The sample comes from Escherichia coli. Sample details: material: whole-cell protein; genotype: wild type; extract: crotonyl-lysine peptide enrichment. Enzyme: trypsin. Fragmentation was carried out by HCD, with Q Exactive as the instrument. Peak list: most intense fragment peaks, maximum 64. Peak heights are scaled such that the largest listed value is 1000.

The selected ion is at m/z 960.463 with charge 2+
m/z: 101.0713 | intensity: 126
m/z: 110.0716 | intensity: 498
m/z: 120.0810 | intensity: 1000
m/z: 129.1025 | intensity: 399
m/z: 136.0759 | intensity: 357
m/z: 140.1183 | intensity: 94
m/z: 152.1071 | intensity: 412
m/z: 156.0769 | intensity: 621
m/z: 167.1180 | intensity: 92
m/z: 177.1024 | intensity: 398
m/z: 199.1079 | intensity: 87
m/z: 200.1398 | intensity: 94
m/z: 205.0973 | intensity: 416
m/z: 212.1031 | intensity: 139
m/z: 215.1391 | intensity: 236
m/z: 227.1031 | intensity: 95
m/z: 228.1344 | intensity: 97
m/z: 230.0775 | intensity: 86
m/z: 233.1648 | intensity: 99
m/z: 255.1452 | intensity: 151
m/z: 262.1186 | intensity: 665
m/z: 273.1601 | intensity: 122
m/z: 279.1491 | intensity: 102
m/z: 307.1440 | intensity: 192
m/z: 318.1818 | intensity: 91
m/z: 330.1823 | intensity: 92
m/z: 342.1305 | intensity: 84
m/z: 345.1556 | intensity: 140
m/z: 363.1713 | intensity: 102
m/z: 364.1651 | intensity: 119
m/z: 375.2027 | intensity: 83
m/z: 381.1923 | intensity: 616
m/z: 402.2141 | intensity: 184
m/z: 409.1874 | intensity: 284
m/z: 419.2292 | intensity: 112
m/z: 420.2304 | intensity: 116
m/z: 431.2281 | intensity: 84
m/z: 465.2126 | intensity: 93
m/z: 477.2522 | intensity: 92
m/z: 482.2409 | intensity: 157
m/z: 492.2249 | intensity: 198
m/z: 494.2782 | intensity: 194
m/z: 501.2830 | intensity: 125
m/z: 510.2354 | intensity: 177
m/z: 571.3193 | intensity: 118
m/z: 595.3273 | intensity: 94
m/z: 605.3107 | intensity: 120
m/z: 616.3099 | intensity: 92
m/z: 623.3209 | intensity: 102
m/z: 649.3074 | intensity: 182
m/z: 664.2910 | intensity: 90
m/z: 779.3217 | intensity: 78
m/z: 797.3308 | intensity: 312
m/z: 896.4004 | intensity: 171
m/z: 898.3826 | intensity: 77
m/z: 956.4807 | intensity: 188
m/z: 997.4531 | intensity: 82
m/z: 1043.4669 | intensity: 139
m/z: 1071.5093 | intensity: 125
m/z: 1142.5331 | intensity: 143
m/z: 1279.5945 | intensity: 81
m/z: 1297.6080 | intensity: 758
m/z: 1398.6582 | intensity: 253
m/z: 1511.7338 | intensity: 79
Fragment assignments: 120.0810: imm F | 1297.6080: y11 | 262.1186: b3 | 156.0769: y1 | 381.1923: a4 | 110.0716: imm H | 205.0973: b2 | 177.1024: a2 | 409.1874: b4 | 1398.6582: y12 | 215.1391: internal IT | 956.4807: y8 | 402.2141: y3 | 649.3074: y11(2+) | 255.1452: y2 | 501.2830: y4 | 1071.5093: y9 | 605.3107: b6-H2O | 419.2292: internal GFIT | 623.3209: b6 | 227.1031: internal PE | 595.3273: a6 | 616.3099: y5 | 318.1818: internal GFI | 199.1079: internal TP | 342.1305: internal PED | 1279.5945: y11-H2O | 1511.7338: y13
Rank 1: GFGFITPEDGSK[+68.0262]DVFVH
Assignment confidence: high, 90%
Modified residues: crotonylation on K12
Chemical formula: C90H126N20O27
Calculated mass: 1918.9101 Da
Share of listed intensity explained: 60%
Bonds covered: 12 of 16
Protein: Cold shock-like protein CspE (cspE, P0A974)
Species: Escherichia coli
Neutral mass: 1918.911 Da